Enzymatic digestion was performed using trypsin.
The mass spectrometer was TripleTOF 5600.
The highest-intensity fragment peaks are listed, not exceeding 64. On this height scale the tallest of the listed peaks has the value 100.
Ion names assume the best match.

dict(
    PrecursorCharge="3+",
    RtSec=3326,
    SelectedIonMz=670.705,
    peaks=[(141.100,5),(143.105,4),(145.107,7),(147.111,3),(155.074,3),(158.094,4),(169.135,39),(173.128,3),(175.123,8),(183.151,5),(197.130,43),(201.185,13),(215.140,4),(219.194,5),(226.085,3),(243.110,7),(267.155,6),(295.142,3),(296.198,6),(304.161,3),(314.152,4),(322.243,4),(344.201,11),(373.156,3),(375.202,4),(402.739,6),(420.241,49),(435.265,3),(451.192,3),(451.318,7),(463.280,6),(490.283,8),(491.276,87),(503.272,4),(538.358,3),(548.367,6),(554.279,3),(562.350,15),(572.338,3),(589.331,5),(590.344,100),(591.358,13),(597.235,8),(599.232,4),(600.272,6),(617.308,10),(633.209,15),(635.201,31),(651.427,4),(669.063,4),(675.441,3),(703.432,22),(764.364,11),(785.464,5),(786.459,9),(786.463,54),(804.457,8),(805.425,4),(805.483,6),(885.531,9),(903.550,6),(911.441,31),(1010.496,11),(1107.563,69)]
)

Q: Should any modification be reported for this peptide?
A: Yes. Mods: an iTRAQ 8-plex tag on the N-terminus.

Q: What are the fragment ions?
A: y1-17 = 158.094 | int VP-28 = 169.135 | int VP = 197.130 | int IT = 215.140 | int NQ = 243.110 | int VPV = 296.198 | y2 = 304.161 | int PVF = 344.201 | y3 = 375.202 | b1 = 420.241 | a2 = 463.280 | b2 = 491.276 | y9^2+ = 554.279 | a3 = 562.350 | b3-18 = 572.338 | b3 = 590.344 | y5-17 = 600.272 | y5 = 617.308 | a4 = 675.441 | b4 = 703.432 | y6 = 764.364 | b5-18 = 786.463 | b6-18 = 885.531 | b6 = 903.550 | y7 = 911.441 | y8 = 1010.496 | y9 = 1107.563

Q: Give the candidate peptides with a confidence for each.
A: (itraq8)-DAVITVPVFFNQAER, almost certain, 99%

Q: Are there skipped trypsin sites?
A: None present.